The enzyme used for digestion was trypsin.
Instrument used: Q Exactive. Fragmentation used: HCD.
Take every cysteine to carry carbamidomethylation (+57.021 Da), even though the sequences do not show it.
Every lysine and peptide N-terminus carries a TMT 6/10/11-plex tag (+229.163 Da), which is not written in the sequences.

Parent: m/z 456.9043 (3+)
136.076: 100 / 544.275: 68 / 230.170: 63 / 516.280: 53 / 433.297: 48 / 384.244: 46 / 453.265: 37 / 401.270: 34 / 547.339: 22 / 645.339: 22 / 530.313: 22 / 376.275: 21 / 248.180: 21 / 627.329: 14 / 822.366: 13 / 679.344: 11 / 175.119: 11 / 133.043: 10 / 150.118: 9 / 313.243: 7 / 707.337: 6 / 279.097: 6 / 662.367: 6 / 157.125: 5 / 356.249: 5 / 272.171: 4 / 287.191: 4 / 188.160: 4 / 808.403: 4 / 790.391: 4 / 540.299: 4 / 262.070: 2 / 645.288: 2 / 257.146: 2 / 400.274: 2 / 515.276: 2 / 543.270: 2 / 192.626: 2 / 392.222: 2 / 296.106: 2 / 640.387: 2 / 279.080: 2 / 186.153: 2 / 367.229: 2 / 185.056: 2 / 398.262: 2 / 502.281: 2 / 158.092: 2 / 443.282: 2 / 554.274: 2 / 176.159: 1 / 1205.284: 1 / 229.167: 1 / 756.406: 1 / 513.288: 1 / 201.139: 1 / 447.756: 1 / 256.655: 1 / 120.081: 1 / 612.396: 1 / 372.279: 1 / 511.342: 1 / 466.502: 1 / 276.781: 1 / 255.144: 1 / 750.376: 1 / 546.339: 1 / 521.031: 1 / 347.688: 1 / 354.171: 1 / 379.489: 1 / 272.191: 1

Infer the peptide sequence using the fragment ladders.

Precursor at m/z 456.9043 and 3+, hence neutral mass 1367.691 Da.

y ladder (C-terminus first), start = water + proton (19.018):
y1 376.275: +357.257 = K(+229.16)
y2 433.297: +57.022 = G
y3 547.339: +114.042 = N
y4 662.367: +115.028 = D
Intact peptide (MH+) less the final y ion: 706.33 = unidentified residues

b series, N-terminal residue first, counted from a proton (1.007):
b2 384.244: +383.237 = a gap that may be G + P, after taking off the terminal +229.16 (this step gives no order)
b3 544.275: +160.031 = C(+57.02)
b4 707.337: +163.062 = Y
b5 822.366: +115.029 = D
Remainder from the last b ion to MH+ minus water: 528.32 = unidentified residues

So far the sequence reads [383.237 Da]CYDNGK, with masses in place of the unread parts.

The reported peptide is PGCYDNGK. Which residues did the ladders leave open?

383.237 Da is (tmt)-PG, whose residues add up to 383.237.
Total: 1367.691 Da calculated, 1367.691 Da from the precursor.

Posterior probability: 0.99
Marked peaks: 133.043 = imm(C(cam)) | 136.076 = imm(Y) | 230.170 = tag ion | 279.097 = int. YD | 356.249 = a2 | 376.275 = y1 | 384.244 = b2 | 433.297 = y2 | 516.280 = a3 | 530.313 = y3-NH3 | 544.275 = b3 | 547.339 = y3 | 645.339 = y4-NH3 | 662.367 = y4 | 679.344 = a4 | 707.337 = b4 | 808.403 = y5-NH3 | 822.366 = b5